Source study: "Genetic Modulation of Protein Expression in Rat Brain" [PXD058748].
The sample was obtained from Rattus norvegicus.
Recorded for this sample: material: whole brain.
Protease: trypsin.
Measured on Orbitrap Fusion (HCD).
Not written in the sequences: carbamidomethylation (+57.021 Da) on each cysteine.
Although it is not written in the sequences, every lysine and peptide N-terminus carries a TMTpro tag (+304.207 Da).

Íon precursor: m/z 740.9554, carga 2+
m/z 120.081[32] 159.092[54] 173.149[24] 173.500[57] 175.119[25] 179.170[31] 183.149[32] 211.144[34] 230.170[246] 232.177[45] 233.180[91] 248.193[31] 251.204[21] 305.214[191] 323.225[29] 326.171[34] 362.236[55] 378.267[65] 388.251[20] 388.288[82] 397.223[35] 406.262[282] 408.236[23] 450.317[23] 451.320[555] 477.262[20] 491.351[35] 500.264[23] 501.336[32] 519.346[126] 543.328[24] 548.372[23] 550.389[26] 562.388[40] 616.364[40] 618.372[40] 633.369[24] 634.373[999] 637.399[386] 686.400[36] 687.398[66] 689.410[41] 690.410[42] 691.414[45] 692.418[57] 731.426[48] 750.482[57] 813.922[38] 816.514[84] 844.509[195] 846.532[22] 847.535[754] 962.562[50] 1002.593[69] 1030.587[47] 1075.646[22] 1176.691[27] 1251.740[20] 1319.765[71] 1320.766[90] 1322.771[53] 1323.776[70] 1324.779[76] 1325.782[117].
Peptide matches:
#1 TLDPLWK - very high
Elemental formula: C58[13C]14H115N11[15N]4O17; Calculated mass: 1479.8946 Da; Mass error: +1.1 ppm; Intensity explained: 69%; Backbone bonds with an ion: 6 of 6; Organism: Rattus norvegicus; Measured neutral mass: 1479.896 Da; Order not shown by the fragments: none
Ions assigned: {"159.092": "Imm-W", "183.149": "internal PL-CO", "211.144": "internal PL", "305.214": "tag ion", "326.171": "internal LDP", "378.267": "a1", "397.223": "internal PLW", "406.262": "b1", "451.320": "y1", "491.351": "a2", "501.336": "b2-H2O", "519.346": "b2", "616.364": "b3-H2O", "634.373": "b3", "637.399": "y2", "731.426": "b4", "750.482": "y3", "816.514": "a5", "844.509": "b5", "847.535": "y4", "962.562": "y5", "1002.593": "a6", "1030.587": "b6", "1075.646": "y6"}